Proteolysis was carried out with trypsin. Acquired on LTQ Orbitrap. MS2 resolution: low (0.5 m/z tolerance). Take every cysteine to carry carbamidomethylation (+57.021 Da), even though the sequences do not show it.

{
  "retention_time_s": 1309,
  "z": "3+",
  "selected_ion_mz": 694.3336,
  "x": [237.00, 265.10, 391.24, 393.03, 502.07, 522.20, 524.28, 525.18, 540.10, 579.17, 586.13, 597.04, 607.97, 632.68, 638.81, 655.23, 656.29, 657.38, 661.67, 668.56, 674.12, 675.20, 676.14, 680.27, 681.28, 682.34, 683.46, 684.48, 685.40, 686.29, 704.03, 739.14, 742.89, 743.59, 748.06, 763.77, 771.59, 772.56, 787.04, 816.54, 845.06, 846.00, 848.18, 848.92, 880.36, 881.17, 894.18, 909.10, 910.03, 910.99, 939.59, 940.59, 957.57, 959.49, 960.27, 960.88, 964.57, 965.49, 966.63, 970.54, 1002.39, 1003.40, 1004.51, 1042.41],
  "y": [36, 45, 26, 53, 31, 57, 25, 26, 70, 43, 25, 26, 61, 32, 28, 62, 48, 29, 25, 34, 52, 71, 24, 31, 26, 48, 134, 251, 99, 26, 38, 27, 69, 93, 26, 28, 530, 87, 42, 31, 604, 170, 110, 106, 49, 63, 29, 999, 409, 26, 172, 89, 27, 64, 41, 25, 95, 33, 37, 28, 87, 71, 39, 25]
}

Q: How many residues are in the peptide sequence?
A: Residue count: 19.

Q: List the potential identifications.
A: YTGAFGPVTVEGHWAFGER
ID confidence: 0.99

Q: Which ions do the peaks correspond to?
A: y14++ 771.59, y15++ 845.06, y17++ 909.10, b2 265.10, b4 393.03, b5 540.10, b5-H2O 522.20

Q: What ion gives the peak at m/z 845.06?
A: The signal at m/z 845.06 corresponds to y15++, namely the last 15 residues (FGPVTVEGHWAFGER), charge 2+.

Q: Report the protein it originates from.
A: Porin (DEE74_21220, A0A2P4REU3, Ralstonia pickettii), residues 165 to 183.

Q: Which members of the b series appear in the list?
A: b2, b4 and b5.